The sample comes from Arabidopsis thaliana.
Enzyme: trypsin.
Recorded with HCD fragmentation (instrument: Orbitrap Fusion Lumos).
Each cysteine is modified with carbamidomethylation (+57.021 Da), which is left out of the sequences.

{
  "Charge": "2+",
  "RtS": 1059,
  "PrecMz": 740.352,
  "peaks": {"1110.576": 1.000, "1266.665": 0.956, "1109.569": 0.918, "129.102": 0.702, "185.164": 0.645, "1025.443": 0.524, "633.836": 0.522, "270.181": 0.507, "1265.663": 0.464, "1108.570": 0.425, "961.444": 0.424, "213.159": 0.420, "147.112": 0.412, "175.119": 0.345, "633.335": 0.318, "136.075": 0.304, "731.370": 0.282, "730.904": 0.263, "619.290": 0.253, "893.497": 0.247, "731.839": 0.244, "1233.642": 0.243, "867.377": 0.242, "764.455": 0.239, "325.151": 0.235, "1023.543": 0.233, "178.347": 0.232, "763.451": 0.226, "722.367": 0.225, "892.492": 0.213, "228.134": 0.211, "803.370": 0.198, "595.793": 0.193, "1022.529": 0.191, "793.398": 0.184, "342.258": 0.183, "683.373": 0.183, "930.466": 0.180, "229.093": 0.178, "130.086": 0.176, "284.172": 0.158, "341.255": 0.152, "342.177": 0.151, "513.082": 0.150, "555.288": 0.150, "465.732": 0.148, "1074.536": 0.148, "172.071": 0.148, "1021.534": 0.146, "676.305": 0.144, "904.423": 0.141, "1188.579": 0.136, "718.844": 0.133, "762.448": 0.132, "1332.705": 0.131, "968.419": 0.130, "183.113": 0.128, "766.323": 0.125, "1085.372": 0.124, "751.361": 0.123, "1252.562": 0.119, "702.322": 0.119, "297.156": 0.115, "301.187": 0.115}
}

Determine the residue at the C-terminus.
The residue is lysine (K).

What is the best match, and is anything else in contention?
LNGGLGTTM[Oxidation]GCTGPK - confident

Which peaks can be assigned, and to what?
[(129.10, "y1-18"), (130.09, "y1-17"), (147.11, "y1"), (228.13, "b2"), (301.19, "y3"), (325.15, "b4-17"), (342.18, "b4"), (619.29, "y6"), (702.32, "y7-64"), (731.84, "p-17^2"), (766.32, "y7"), (803.37, "y8-64"), (867.38, "y8"), (904.42, "y9-64"), (961.44, "y10-64"), (968.42, "y9"), (1025.44, "y10"), (1252.56, "y13")]